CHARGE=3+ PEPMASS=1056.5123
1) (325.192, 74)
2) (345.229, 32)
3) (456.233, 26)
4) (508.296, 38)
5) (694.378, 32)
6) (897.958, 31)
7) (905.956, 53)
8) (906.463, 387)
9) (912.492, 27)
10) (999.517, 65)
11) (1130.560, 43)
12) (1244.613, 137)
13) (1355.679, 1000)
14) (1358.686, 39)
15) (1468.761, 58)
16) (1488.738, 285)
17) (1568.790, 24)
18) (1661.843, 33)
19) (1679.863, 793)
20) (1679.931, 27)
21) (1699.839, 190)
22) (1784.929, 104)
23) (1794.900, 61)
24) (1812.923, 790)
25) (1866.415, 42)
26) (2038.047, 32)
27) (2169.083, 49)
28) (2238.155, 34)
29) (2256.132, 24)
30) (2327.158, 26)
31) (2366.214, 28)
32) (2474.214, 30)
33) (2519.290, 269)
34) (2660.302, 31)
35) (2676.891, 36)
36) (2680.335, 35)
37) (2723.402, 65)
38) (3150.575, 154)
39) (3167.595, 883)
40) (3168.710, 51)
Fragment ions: 325.19 int(PNI), 345.23 y3, 456.23 int(IMPN), 508.30 y4, 694.38 y5, 897.96 b17-H2O^2+, 905.96 y15^2+, 912.49 y7, 999.52 y8, 1130.56 y9, 1244.61 b12, 1355.68 y11, 1468.76 y12, 1488.74 b14, 1661.84 y14-H2O, 1679.86 y14, 1699.84 b16, 1784.93 a17, 1794.90 b17-H2O, 1812.92 b17, 2038.05 b19, 2169.08 b20, 2238.16 y19, 2256.13 b21, 2327.16 b22, 2366.21 y20, 2474.21 b23, 2660.30 b24, 2680.34 y23, 3167.60 p
ID: IAATMENAQKGEIMPNIPQMSAFWYAVR
How sure: fairly confident
Modifications: none
Theoretical neutral mass: 3166.5402 Da
Precursor mass error: -7.9 ppm
Explained intensity: 82%
Cleavages seen: 15 of 27
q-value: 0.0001
Source protein: Maltose/maltodextrin-binding periplasmic protein (malE, P0AEX9)
Measured neutral mass: 3166.515 Da

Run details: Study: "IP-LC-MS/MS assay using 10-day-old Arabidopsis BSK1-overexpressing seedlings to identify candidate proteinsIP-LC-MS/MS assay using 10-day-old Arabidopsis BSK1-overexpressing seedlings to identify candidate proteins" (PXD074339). Sample organism: Arabidopsis thaliana. Sample conditions: material: seedlings; time: 10 days; extract: anti-GFP immunoprecipitation. Protease for the digest: trypsin. Instrument: timsTOF Pro, CID.